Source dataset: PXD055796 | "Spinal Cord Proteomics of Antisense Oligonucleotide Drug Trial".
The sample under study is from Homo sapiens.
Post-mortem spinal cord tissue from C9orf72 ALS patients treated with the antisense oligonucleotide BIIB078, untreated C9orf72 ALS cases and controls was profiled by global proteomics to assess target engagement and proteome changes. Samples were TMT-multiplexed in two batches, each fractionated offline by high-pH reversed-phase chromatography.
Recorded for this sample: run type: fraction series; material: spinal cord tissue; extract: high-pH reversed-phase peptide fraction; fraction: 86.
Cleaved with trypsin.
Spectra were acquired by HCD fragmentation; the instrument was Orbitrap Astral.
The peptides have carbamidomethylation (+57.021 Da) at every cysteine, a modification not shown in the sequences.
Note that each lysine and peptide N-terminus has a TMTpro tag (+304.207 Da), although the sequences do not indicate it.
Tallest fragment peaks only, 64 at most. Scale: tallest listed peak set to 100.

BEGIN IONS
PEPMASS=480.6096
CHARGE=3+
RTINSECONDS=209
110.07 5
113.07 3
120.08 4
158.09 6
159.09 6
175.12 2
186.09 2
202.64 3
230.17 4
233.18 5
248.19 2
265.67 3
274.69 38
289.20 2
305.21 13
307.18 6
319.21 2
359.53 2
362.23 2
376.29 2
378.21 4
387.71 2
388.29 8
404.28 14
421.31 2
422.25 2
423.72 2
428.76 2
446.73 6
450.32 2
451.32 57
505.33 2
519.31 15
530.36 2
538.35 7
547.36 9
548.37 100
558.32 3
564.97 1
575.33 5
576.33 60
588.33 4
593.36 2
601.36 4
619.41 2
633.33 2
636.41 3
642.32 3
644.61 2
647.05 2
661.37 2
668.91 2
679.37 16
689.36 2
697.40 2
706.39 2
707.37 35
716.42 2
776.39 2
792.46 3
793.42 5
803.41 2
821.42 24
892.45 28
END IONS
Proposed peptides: {"VDGMNAPK": "confident, 99%"}
Modifications: only the fixed ones | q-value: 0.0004 | Taxon: Homo sapiens
Ions assigned:
  158.09 NA-28 internal
  186.09 NA internal
  274.69 y2^2+
  305.21 cleaved tag
  376.29 a1
  404.28 b1
  451.32 y1
  519.31 b2
  530.36 y2-18
  548.37 y2
  558.32 b3-18
  576.33 b3
  619.41 y3
  679.37 a4
  689.36 b4-18
  707.37 b4
  716.42 y4-17
  793.42 a5
  803.41 b5-18
  821.42 b5
  892.45 b6